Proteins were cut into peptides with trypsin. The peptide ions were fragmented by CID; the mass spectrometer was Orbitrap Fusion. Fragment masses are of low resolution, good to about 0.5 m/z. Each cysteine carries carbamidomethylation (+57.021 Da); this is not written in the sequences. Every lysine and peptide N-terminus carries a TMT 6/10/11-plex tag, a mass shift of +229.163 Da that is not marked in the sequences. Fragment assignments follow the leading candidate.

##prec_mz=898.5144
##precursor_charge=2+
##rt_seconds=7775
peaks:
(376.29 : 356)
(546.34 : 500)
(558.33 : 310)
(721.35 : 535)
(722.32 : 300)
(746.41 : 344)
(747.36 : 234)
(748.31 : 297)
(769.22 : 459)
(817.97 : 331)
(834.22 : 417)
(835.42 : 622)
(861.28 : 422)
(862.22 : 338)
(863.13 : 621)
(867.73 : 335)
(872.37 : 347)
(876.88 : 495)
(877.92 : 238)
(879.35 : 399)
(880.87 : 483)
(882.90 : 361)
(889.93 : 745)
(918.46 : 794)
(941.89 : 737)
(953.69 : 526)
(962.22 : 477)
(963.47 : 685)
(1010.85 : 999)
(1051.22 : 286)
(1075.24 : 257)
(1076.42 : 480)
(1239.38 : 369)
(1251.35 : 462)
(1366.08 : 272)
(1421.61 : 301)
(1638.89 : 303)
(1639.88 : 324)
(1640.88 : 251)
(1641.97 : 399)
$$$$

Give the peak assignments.
376.29 -> y1+ +K; 546.34 -> y3+ +GL; 746.41 -> y5+ +AE; 558.33 -> b3+ +TNL; 721.35 -> b4+ +Y; 722.32 -> b4+ iso1

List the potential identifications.
TNLYISEAEGLK
Confidence: very high